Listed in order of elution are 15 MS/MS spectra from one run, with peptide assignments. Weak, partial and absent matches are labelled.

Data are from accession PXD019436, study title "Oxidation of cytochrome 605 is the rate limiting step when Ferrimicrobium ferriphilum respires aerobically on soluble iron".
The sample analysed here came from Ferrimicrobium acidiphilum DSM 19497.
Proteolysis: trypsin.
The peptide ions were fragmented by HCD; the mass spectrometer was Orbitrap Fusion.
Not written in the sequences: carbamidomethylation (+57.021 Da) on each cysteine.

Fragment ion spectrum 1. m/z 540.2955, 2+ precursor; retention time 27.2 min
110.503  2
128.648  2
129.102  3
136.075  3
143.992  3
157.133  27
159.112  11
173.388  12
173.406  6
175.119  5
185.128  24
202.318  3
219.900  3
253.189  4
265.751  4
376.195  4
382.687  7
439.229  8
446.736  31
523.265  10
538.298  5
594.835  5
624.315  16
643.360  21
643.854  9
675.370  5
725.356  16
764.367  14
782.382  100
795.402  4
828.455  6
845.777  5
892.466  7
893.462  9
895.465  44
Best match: ALIGTTFSNR
Certainty: very strong, 99%
Formula: C47H78N14O15
Precursor error: -0.6 ppm
Peaks accounted for:
157.133  a2
175.119  y1
185.128  b2
376.195  y3
382.687  y7-H2O++
439.229  y8-H2O++
523.265  y4
624.315  y5
725.356  y6
764.367  y7-H2O
782.382  y7
895.465  y8

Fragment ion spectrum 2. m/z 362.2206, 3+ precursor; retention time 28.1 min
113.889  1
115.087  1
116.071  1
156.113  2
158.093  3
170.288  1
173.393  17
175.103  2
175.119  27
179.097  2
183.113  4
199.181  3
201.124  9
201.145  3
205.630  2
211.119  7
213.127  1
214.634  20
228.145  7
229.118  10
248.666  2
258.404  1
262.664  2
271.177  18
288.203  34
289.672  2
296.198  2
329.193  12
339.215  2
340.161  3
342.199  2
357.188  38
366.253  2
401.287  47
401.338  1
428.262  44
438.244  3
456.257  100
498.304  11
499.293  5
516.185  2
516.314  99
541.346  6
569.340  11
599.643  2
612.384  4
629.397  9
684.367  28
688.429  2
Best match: ARQ[+0.9840]VLDLIR
Certainty: very strong, 99%
Formula: C47H85N15O14
Precursor error: -0.1 ppm
Peaks accounted for:
158.093  y1-NH3
175.119  y1
179.097  b3++
201.124  int(Q[+0.9840]V-CO)
201.145  y3++
211.119  b2-NH3
228.145  b2
229.118  int(Q[+0.9840]V)
271.177  y2-NH3
288.203  y2
329.193  a3
340.161  b3-NH3
357.188  b3
401.287  y3
428.262  a4
438.244  b4-H2O
456.257  b4
498.304  y4-H2O
499.293  y4-NH3
516.314  y4
541.346  a5
569.340  b5
629.397  y5
684.367  b6

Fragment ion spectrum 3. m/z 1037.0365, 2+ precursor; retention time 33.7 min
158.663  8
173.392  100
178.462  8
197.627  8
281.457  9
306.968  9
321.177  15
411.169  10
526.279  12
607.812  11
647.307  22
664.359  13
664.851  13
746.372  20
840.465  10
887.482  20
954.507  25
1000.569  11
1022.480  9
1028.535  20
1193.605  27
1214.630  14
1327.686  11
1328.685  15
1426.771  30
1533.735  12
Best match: RQEAILENPYIVYYSSK
Certainty: strong, 90%
Formula: C95H145N23O29
Precursor error: +0.3 ppm
Peaks accounted for:
321.177  y3
526.279  b9++
607.812  b10++
647.307  y5
664.359  b11++
746.372  y6
840.465  b7
954.507  b8
1028.535  prec-NH3++
1214.630  b10
1327.686  b11
1328.685  b11 isotope
1426.771  b12

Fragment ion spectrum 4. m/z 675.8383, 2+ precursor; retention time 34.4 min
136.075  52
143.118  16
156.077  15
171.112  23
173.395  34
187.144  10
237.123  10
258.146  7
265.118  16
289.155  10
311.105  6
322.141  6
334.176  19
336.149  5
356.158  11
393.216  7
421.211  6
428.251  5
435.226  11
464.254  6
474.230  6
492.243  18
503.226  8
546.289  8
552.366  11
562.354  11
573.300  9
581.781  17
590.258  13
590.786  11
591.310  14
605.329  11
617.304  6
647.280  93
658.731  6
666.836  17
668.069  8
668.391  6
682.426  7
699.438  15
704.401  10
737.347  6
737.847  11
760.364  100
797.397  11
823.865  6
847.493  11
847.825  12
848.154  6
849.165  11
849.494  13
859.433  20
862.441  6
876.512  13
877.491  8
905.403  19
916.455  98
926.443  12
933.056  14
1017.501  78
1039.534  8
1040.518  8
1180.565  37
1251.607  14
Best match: VAYTGVLGSFAEH
Certainty: very strong, 99%
Formula: C62H91N15O19
Precursor error: +0.4 ppm
Peaks accounted for:
136.075  imm Y
143.118  a2
156.077  y1
171.112  b2
237.123  int(YT-CO)
258.146  int(TGV)
265.118  int(YT)
322.141  int(YTG)
334.176  b3
356.158  y3
421.211  y8-H2O++
435.226  b4
464.254  a5
474.230  b5-H2O
492.243  b5
503.226  y4
573.300  b6-H2O
581.781  y11-H2O++
590.258  y5
590.786  y11++
591.310  b6
617.304  y12-H2O++
647.280  y6
666.836  prec-H2O++
704.401  b7
760.364  y7
859.433  y8
916.455  y9
1017.501  y10
1180.565  y11
1251.607  y12

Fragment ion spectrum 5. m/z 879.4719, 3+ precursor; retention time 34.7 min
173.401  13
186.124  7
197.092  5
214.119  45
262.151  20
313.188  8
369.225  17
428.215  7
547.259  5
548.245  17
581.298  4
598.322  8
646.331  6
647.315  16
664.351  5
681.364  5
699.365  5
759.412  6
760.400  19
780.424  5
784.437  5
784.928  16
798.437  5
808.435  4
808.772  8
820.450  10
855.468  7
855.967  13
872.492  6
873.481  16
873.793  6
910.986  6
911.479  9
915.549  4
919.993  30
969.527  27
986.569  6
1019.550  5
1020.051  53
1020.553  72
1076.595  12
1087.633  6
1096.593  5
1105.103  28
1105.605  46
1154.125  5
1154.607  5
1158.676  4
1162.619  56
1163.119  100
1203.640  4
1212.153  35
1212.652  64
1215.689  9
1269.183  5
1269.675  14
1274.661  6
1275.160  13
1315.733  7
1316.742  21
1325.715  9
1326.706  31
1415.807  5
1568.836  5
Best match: VNVN[+0.9840]GLTVQAAGGKPENILLVGNN[+0.9840]SR
Certainty: moderate, 75%
Could also be: VNVN[+0.9840]GLTVQAAGGKPENILLVGN[+0.9840]NSR - very weak, 25%
Same sequence; the site is what is uncertain.
Peaks accounted for for the leading candidate:
186.124  a2
197.092  b2-NH3
214.119  b2
262.151  y2
313.188  b3
428.215  b4
548.245  y5
581.298  b6-NH3
598.322  b6
647.315  y6
681.364  b7-H2O
699.365  b7
760.400  y7
780.424  b8-H2O
784.928  y15++
798.437  b8
808.435  y24+++
808.772  y24+++ isotope
820.450  y16++
855.468  y8-H2O
855.967  y17++
873.481  y8
873.793  prec-NH3+++
910.986  y18-H2O++
911.479  y18-NH3++
919.993  y18++
969.527  y19++
986.569  y9
1020.051  y20++
1020.553  y20++ isotope
1076.595  y21++
1096.593  y22-NH3++
1105.103  y22++
1105.605  y22++ isotope
1162.619  y23++
1163.119  y23++ isotope
1203.640  y24-NH3++
1212.153  y24++
1212.652  y24++ isotope
1269.183  y25++
1326.706  y12
1568.836  y15

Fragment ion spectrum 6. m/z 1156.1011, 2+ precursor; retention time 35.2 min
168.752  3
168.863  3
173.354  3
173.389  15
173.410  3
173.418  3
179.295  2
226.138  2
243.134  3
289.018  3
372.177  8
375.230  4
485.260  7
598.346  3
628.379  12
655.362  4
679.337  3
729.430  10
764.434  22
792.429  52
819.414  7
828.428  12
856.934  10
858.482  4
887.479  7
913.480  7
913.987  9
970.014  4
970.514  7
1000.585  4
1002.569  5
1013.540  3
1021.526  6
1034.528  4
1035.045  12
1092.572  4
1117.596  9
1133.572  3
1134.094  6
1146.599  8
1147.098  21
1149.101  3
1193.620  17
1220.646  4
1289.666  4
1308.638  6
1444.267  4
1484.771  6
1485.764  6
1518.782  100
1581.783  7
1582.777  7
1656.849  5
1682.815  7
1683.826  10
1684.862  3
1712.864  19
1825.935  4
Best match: LEEILGHPLDTAYETPGVLSR with an M+1 precursor
Certainty: very strong, 99%
Formula: C103H164N26O34
Peaks accounted for:
243.134  b2
372.177  b3
375.230  y3
485.260  b4
598.346  b5
628.379  y6
655.362  b6
729.430  y7
764.434  a7
792.429  b7
819.414  y15-H2O++
828.428  y15++
856.934  y16++
858.482  y8
913.480  y17++
913.987  y17++ isotope
970.014  y18++
970.514  y18++ isotope
1002.569  b9
1021.526  y9
1034.528  y19++
1092.572  y10
1117.596  b10
1146.599  prec-H2O++
1147.098  prec-NH3++
1193.620  y11
1289.666  b12
1308.638  y12
1518.782  y14
1581.783  b14
1582.777  b14 isotope
1682.815  b15
1683.826  b15 isotope
1712.864  y16
1825.935  y17

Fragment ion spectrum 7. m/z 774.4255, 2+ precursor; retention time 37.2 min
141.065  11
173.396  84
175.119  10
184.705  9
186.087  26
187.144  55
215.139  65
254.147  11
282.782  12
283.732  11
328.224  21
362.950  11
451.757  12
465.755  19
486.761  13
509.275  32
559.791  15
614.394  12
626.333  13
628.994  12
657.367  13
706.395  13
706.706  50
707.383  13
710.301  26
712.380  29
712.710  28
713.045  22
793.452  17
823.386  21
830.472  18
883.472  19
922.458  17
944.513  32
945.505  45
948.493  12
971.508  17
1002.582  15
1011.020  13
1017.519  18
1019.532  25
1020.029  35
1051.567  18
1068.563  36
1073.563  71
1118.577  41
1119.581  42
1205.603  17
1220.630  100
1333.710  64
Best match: TIIFQDSQ[+0.9840]VNLLR
Certainty: strong, 90%
Formula: C69H114N18O22
Precursor error: +0.6 ppm
Peaks accounted for:
175.119  y1
187.144  a2
215.139  b2
328.224  b3
614.394  y5
830.472  y7
945.505  y8
1073.563  y9
1220.630  y10
1333.710  y11

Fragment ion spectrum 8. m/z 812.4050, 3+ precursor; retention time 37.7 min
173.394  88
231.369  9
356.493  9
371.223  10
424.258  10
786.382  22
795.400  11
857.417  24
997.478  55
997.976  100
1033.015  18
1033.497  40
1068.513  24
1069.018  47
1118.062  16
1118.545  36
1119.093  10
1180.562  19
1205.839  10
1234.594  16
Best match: VTVAAPAGHQFGVDDLASFETFR
Certainty: strong, 90%
Formula: C110H163N29O34
Precursor error: +0.6 ppm
Peaks accounted for:
424.258  b5-H2O
786.382  y6
857.417  y7
997.478  y18++
997.976  b20-H2O++
1068.513  y20++
1069.018  y20++ isotope
1118.062  y21++

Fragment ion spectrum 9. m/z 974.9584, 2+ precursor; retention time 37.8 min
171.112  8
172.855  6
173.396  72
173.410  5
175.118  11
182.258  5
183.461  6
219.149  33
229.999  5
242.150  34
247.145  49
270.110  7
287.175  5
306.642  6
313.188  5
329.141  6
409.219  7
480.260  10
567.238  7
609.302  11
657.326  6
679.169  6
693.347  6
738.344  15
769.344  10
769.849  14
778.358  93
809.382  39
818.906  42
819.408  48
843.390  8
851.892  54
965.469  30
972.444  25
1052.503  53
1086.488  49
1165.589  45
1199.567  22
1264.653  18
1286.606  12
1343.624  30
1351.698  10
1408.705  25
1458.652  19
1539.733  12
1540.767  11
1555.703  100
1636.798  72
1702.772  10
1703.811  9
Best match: VFFPDGSLNYAEEAYAR
Certainty: very strong, 99%
Formula: C90H125N21O28
Precursor error: +1.0 ppm
Peaks accounted for:
175.118  y1
219.149  a2
247.145  b2
270.110  int(PDG)
409.219  y3
480.260  y4
609.302  y5
738.344  y6
769.344  y14-H2O++
769.849  y14-NH3++
778.358  y14++
809.382  y7
851.892  y15++
972.444  y8
1086.488  y9
1199.567  y10
1286.606  y11
1343.624  y12
1458.652  y13
1555.703  y14
1702.772  y15

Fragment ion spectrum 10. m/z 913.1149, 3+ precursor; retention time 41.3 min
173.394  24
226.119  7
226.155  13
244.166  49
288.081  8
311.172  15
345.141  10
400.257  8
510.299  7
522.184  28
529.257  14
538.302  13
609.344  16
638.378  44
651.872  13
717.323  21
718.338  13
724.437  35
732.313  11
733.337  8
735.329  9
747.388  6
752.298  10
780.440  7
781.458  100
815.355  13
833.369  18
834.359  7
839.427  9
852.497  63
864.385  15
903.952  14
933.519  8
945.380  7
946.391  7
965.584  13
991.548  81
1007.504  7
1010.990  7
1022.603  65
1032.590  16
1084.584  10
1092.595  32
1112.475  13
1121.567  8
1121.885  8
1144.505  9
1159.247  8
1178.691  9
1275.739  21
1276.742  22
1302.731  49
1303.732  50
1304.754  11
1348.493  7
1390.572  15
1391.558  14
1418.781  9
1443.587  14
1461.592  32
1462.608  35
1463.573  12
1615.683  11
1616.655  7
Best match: LIDDMFETM[+15.9949]YDAPGVGLAGPQVGVPK with an M+1 precursor
Certainty: very strong, 98%
Formula: C122H190N28O39S2
Peaks accounted for:
226.119  int(PQ)
226.155  y2-H2O
244.166  y2
311.172  int(PGVG)
400.257  y4
638.378  y14++
717.323  b6-H2O
724.437  y7
781.458  y8
852.497  y9
864.385  b7
965.584  y10
1022.603  y11
1112.475  b9
1178.691  y13
1275.739  y14
1276.742  y14 isotope
1390.572  b11
1443.587  b12-H2O
1461.592  b12
1615.683  b14

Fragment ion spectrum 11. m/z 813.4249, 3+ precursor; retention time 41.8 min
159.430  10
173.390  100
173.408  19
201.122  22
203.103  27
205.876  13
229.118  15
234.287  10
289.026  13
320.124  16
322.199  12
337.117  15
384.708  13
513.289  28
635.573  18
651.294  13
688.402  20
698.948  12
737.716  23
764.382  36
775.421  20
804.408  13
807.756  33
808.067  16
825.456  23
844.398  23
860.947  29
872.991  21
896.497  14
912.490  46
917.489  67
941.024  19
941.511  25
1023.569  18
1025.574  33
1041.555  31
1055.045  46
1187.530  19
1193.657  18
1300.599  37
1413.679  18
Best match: unassigned

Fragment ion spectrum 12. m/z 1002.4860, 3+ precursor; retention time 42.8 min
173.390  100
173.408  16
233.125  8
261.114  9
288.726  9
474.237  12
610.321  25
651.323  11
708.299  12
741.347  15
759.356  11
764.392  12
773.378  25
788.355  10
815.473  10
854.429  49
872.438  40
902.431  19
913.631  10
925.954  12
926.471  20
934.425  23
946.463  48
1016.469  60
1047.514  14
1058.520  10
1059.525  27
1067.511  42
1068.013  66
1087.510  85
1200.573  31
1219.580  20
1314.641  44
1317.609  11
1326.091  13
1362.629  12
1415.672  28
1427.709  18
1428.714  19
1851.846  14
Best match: GLIDGTDTVPADPYYLNLANEYSYNVK
Certainty: strong, 90%
Formula: C136H201N31O46
Precursor error: +0.7 ppm
Peaks accounted for:
610.321  y5
773.378  b8
854.429  b9-H2O
872.438  b9
902.431  y7
925.954  y15++
1016.469  y8
1058.520  y18-H2O++
1067.511  y18++
1068.013  y18++ isotope
1087.510  y9
1314.641  y11
1415.672  b14
1427.709  y12
1428.714  y12 isotope

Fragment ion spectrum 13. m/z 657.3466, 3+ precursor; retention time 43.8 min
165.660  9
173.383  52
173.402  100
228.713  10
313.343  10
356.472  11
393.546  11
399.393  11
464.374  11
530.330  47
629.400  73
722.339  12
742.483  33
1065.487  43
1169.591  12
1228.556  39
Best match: VLHDQELDDYLVELLR
Certainty: strong, 90%
Formula: C88H140N22O29
Precursor error: +1.2 ppm
Peaks accounted for:
530.330  y4
629.400  y5
742.483  y6
1065.487  b9
1228.556  b10

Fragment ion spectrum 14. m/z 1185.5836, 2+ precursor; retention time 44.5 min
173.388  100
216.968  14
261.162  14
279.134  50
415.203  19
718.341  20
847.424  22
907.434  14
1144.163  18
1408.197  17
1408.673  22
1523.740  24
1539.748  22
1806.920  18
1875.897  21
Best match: DNVEFLLGQLGAHEPSVSPTPY
Certainty: weak, 60%
Could also be: anything else - weak, 40%
Peaks accounted for:
261.162  int(FL)
279.134  y2
718.341  b6
847.424  y8
1523.740  b14
1539.748  y15
1806.920  b17
1875.897  b18-H2O

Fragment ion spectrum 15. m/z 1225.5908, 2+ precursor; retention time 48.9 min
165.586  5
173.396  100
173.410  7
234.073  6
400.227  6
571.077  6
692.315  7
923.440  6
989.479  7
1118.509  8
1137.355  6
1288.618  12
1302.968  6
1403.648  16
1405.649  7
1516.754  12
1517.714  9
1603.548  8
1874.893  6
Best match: ITQYADELLDGLEELEW[+31.9898]PQR
Certainty: very weak, 35%
Could also be: anything else - moderate, 65%
Peaks accounted for:
400.227  y3
692.315  b6
989.479  y7
1118.509  y8
1288.618  y10
1403.648  y11
1516.754  y12